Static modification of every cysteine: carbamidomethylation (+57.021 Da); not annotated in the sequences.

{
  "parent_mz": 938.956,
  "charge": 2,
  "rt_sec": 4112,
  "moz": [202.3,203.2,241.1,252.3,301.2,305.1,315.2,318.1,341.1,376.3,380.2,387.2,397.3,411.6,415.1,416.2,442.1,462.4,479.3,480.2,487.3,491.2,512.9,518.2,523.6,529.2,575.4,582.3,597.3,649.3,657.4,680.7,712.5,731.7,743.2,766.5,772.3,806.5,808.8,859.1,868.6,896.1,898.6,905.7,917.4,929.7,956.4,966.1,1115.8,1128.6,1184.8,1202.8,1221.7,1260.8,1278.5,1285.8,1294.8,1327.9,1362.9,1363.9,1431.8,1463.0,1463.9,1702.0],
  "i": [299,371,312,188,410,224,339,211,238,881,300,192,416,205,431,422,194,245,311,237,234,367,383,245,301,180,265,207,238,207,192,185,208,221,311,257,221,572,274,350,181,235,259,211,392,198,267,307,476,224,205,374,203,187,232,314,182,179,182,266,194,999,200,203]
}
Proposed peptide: GGQTAPYSPLVISDN[+0.9840]GGSR
Reliability: 99%
Alternatives: none close
Elemental formula: C79H125N23O30; Calculated monoisotopic mass: 1875.8963 Da; Cleavages seen: 8 of 18; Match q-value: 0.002; Order not fixed by the main ion series: G1-A5, P6-Y7, P9-L10, S13-D14, G16-R19
Fragment annotation:
376.3 y4
491.2 y5
806.5 y8
905.7 y9
1115.8 y11
1202.8 y12
1463.0 y14
415.1 b5
1184.8 b12
397.3 b5-H2O
657.4 b7-H2O
1463.9 y14 iso1

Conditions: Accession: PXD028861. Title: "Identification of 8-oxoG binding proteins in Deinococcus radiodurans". This one is from Deinococcus radiodurans R1 = ATCC 13939 = DSM 20539. Sample conditions: strain: R1 (ATCC 13939); material: whole-cell lysate; genotype: wild type; treatment: 8-oxoG-modified RNA bait; medium: TGY; time: harvested at OD600 0.8; extract: RNA affinity pull-down eluate. Proteolytic enzyme: trypsin. The fragments were produced by HCD. The fragment scans are low resolution (about ±0.5 m/z).